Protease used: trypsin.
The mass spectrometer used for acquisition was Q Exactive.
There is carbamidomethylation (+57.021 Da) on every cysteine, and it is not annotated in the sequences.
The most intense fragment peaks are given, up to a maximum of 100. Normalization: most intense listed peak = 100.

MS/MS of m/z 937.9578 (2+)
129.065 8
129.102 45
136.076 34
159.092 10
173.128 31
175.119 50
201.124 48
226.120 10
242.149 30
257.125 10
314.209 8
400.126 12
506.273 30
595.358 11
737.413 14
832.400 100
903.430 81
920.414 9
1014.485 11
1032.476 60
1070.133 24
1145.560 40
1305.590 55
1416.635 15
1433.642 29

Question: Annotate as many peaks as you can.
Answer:
173.128 → a2
175.119 → y1
201.124 → b2
242.149 → int. LQ
257.125 → int. QQ
314.209 → b3
506.273 → y4
832.400 → y7
903.430 → y8
1014.485 → y9-H2O
1032.476 → y9
1145.560 → y10
1305.590 → y11
1416.635 → y12-NH3
1433.642 → y12

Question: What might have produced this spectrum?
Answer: SLLQQCLEAPNDSMLR (99%)

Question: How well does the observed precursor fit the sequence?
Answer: The mass error is -0.8 ppm, as the calculated m/z is 937.9586.

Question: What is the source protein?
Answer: Forkhead box protein O (DPMN_055657, A0A9D4CQC4), residues 466 to 481.